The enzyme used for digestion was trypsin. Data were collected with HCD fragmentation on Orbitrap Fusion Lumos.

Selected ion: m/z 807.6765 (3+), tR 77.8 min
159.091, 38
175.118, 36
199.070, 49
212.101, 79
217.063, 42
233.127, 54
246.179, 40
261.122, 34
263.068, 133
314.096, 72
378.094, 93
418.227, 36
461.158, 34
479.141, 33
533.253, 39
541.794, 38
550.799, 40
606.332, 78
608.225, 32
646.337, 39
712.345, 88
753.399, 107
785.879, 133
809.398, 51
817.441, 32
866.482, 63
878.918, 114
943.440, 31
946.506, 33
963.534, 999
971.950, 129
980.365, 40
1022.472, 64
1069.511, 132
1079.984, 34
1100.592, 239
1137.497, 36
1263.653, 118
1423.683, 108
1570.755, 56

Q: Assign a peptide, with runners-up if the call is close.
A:
  M(+15.99)DDTGEWFC(+57.02)YHPLFGNFLR - fairly confident, 90%

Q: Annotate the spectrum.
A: 175.118 -> y1, 606.332 -> y5, 753.399 -> y6, 866.482 -> y7, 963.534 -> y8, 1100.592 -> y9, 550.799 -> y9(2+), 1263.653 -> y10, 1423.683 -> y11, 712.345 -> y11(2+), 1570.755 -> y12, 785.879 -> y12(2+), 878.918 -> y13(2+), 943.440 -> y14(2+), 971.950 -> y15(2+), 1022.472 -> y16(2+), 1079.984 -> y17(2+), 1137.497 -> y18(2+), 263.068 -> b2, 378.094 -> b3, 479.141 -> b4, 946.506 -> y8-NH3, 199.070 -> b2-CH4SO, 314.096 -> b3-CH4SO, 461.158 -> internal C(+57.02)YH, 608.225 -> internal FC(+57.02)YH, 159.091 -> imm W

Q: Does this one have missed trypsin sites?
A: No missed sites.